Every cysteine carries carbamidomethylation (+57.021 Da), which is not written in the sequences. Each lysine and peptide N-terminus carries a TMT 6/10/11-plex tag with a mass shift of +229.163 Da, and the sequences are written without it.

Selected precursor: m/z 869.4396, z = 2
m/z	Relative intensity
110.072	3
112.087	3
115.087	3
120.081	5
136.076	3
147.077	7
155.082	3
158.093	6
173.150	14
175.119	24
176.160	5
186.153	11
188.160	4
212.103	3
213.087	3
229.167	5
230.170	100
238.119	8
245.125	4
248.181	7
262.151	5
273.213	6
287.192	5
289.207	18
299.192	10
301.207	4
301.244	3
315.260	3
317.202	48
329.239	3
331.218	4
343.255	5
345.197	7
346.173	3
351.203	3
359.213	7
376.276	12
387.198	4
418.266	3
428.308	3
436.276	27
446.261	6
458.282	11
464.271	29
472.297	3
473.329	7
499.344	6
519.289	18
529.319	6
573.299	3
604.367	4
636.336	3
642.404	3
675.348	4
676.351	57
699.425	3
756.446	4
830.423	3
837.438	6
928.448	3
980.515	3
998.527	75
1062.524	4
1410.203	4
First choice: SFPDPGM[+15.9949]LEGVTSR, high, 98%
Modified residues: oxidation on M7
Elemental formula: C72[13C]4H121N18[15N]O25S
Calculated monoisotopic mass: 1736.8606 Da
Explained intensity: 66%
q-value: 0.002
Order taken from the database: P3-D4, P5-G6, M7-E9, G10-T12
Assignments: 230.17 tag ion, 998.53 y10-CH4SO, 676.35 b4, 317.20 b1, 464.27 b2, 436.28 a2, 175.12 y1, 289.21 a1, 519.29 y5, 446.26 b2-H2O, 158.09 y1-NH3, 837.44 precursor-CH4SO++, 262.15 y2, 120.08 imm(F), 1062.52 y10, 245.13 y2-NH3, 112.09 imm(R-NH3), 346.17 y3-NH3, 830.42 b6

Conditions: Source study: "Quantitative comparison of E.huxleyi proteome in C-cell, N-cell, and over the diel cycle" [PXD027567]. The sample analysed here came from Emiliania huxleyi. Enzymatic digestion was performed using trypsin. The mass spectrometer used was Q Exactive HF, with HCD as the fragmentation method.